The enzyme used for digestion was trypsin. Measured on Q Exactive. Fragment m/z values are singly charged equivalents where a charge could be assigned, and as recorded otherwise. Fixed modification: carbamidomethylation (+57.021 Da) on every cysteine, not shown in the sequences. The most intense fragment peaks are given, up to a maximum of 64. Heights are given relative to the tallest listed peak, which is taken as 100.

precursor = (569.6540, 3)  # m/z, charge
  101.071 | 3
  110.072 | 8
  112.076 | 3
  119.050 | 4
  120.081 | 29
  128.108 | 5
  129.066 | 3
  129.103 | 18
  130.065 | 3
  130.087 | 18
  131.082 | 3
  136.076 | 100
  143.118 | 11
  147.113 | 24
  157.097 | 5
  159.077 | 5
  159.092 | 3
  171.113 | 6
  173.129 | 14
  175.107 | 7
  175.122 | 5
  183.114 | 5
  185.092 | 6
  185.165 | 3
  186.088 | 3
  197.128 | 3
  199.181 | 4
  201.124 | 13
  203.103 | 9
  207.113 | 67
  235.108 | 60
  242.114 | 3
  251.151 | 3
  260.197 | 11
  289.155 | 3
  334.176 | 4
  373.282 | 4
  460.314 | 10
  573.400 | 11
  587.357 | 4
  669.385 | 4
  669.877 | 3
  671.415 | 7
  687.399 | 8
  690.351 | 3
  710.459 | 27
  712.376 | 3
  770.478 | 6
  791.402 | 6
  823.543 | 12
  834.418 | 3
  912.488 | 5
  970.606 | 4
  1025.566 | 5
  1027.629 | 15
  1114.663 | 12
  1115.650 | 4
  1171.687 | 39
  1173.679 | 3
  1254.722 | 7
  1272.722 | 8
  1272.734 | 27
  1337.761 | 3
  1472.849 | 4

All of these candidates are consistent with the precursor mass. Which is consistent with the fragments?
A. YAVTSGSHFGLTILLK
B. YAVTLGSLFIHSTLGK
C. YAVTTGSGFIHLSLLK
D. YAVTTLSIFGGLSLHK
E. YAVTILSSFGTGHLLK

The answer is C.

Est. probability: 99%
What each peak is: {"y1": 147.113, "y2": 260.197, "y3": 373.282, "y4": 460.314, "y5": 573.400, "y6": 710.459, "y7": 823.543, "y8": 970.606, "y9": 1027.629, "y10": 1114.663, "y11": 1171.687, "y12": 1272.734, "y13(2+)": 687.399, "y14": 1472.849, "b2": 235.108, "b3": 334.176, "y1-H2O": 129.103, "y1-NH3": 130.087, "y12-H2O": 1254.722, "a2": 207.113, "TG-CO internal": 131.082, "AV-CO internal": 143.118, "TG internal": 159.077, "AV internal": 171.113, "VT-CO internal": 173.129, "TT-CO internal": 175.107, "VT-H2O internal": 183.114, "TT-H2O internal": 185.092, "VT internal": 201.124, "TT internal": 203.103, "IH internal": 251.151, "imm. H": 110.072, "imm. F": 120.081, "imm. Y": 136.076}